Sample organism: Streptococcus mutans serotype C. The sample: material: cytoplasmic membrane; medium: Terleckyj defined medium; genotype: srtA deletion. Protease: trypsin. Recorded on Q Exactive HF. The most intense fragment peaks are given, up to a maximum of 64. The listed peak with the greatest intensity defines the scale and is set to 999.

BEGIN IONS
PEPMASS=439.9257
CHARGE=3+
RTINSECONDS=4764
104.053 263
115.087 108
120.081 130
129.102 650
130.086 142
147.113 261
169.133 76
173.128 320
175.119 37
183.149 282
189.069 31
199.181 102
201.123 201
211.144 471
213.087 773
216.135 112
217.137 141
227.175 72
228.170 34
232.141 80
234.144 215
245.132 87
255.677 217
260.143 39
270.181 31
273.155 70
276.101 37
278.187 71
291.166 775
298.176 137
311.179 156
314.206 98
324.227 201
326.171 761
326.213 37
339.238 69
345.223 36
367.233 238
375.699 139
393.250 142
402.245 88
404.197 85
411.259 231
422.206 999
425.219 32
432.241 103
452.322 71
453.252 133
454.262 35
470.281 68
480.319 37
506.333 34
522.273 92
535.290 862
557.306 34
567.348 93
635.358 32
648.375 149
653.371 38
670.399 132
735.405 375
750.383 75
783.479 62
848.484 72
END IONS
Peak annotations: {"y1 +K": 147.113, "y2 +S": 234.144, "y3 +G": 291.166, "y4 +M": 422.206, "y5 +I": 535.290, "y6 +I": 648.375, "y7 +S": 735.405, "y8 +I": 848.484, "b2 +MK": 260.143, "b4 +PL": 470.281, "b6 +IS": 670.399, "b7 +I": 783.479, "y1-H2O": 129.102, "y1-NH3": 130.086, "y2-H2O": 216.135, "y3-H2O": 273.155, "y4-H2O": 404.197, "b4-NH3": 453.252, "b6-NH3": 653.371, "IS-CO internal": 173.128, "PL-CO internal": 183.149, "MG internal": 189.069, "LI-CO internal": 199.181, "IS internal": 201.123, "PL internal": 211.144, "IM-CO internal": 217.137, "LI internal": 227.175, "IM internal": 245.132, "MGS internal": 276.101, "LIS internal": 314.206, "PLI internal": 324.227, "KPL internal": 339.238, "PLIS internal": 411.259, "KPLI internal": 452.322, "M immonium": 104.053}
Possible sequences:
  MKPLISIIMGSK 0.99
Elemental formula: C59H108N14O15S2; Calculated monoisotopic mass: 1316.7560 Da; Error: -0.6 ppm; Matched intensity: 67%; Backbone bonds with an ion: 9 of 11; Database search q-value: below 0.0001; Protein: N5-carboxyaminoimidazole ribonucleotide mutase (purE, A0AAX1K792); Taxon: Streptococcus mutans; Precursor neutral mass: 1316.755 Da